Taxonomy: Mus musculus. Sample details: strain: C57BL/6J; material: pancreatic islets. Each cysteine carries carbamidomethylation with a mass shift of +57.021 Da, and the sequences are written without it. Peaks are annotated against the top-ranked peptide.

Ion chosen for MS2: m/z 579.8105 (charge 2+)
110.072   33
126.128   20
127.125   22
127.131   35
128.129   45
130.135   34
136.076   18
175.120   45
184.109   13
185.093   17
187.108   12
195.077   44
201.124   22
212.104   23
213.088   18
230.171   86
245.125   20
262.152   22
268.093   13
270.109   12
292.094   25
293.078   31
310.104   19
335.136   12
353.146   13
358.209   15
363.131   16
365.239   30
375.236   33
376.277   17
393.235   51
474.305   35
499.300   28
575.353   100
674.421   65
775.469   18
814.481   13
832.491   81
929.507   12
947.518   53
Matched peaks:
ion	m/z
y1	175.120
y2	262.152
y3	375.236
y4	474.305
y5	575.353
y6	674.421
y7	775.469
y8	832.491
y9	947.518
b2	212.104
y2-17	245.125
y3-17	358.209
y8-18	814.481
y9-18	929.507
b2-17	195.077
b3-17	310.104
a2	184.109
PN(+0.98)-28 internal	185.093
TV internal	201.124
PN(+0.98) internal	213.088
PN(+0.98)G internal	270.109
Leading candidate: NPN(+0.98)GTVTVISR (confident)
Calculated mass: 1157.6041 Da
Precursor mass error: +2.1 ppm
Matched intensity: 56%
Bond coverage: 9 of 10
Source protein: Nectin-1 (Nectin1, Q9JKF6)
Residues: 200-210
Order taken from the database: N1-P2